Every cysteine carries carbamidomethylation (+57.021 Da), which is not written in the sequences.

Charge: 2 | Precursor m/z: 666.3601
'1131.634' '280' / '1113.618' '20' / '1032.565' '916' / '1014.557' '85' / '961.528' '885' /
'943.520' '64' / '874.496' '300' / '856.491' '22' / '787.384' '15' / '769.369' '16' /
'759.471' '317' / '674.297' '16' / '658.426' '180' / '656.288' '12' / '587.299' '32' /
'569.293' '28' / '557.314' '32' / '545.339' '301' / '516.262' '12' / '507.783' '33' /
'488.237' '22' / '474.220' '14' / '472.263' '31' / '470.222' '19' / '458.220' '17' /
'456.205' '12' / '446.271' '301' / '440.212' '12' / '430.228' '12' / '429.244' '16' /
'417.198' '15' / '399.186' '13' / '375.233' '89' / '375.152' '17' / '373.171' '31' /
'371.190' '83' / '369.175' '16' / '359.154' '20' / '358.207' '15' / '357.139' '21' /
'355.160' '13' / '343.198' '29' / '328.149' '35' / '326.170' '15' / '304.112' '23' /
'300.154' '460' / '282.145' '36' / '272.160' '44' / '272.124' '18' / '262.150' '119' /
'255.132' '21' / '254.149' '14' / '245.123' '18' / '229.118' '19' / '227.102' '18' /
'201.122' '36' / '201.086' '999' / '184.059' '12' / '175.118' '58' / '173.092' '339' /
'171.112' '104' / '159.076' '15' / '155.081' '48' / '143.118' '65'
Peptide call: AEVASDTLVALSR 99%
Modifications: none; Chemical formula: C56H98N16O21; Error: -2.7 ppm; Cleavages seen: 11 of 12; Residues whose order the peaks leave open: A1-E2
Peak assignments: 143.118: int(VA-CO), 159.076: int(AS), 171.112: int(VA), 173.092: a2, 175.118: y1, 201.086: b2, 201.122: int(LS), 229.118: int(EV), 245.123: y2-NH3, 262.150: y2, 272.160: a3, 282.145: b3-H2O, 300.154: b3, 304.112: int(SDT), 343.198: a4, 358.207: y3-NH3, 371.190: b4, 373.171: int(VASD), 375.152: int(ASDT), 375.233: y3, 417.198: int(SDTL), 429.244: y4-NH3, 430.228: a5, 440.212: b5-H2O, 446.271: y4, 458.220: b5, 472.263: y9-H2O^2, 507.783: y10-H2O^2, 545.339: y5, 557.314: y11-H2O^2, 656.288: b7-H2O, 658.426: y6, 674.297: b7, 759.471: y7, 769.369: b8-H2O, 787.384: b8, 856.491: y8-H2O, 874.496: y8, 943.520: y9-H2O, 961.528: y9, 1014.557: y10-H2O, 1032.565: y10, 1113.618: y11-H2O, 1131.634: y11

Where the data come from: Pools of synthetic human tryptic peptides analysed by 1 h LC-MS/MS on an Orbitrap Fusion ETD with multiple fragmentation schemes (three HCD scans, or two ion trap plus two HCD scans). Conditions of this sample: run type: standard. Note that fragmentation was by HCD. Origin: chemical peptide synthesis.